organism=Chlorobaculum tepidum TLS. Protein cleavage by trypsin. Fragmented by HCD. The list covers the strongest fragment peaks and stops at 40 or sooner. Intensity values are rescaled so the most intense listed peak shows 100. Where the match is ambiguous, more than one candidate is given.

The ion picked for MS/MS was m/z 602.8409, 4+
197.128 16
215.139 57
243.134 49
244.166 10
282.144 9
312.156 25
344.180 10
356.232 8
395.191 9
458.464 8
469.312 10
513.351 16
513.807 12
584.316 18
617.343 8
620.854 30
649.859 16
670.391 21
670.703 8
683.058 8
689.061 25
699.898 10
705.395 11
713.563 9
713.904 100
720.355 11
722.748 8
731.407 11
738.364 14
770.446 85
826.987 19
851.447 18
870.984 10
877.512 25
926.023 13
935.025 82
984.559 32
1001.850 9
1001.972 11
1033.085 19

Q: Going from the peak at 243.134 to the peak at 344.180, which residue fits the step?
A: A difference of 101.046 is observed; it matches threonine (T), residue mass 101.048.

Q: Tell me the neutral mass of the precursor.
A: Neutral mass = 4 × (m/z − 1.00728) = 2407.334 Da.

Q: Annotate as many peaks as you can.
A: y12++ (713.904), y13++ (770.446), y16++ (935.025), a2 (215.139), b2 (243.134), y17++ (984.559), y10++ (620.854), y18+++ (689.061), int. PVD (312.156), y15++ (877.512), y11++ (670.391), y18++ (1033.085), y14++ (826.987), b8-H2O (851.447), int. PV (197.128), y4 (513.351), b7-H2O (738.364), y16-H2O++ (926.023), y8++ (513.807), y12-NH3++ (705.395), b3 (344.180), y2 (244.166), y19+++ (722.748)

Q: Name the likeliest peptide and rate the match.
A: LETPVDTLLSVVDREIDRIPK
Reliability: 0.99

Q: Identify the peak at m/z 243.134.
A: Identity of m/z 243.134: b2 - the first 2 residues (LE), charge 1+.

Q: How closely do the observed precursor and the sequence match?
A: The theoretical value, m/z 602.8403, yields a relative error of +0.9 ppm.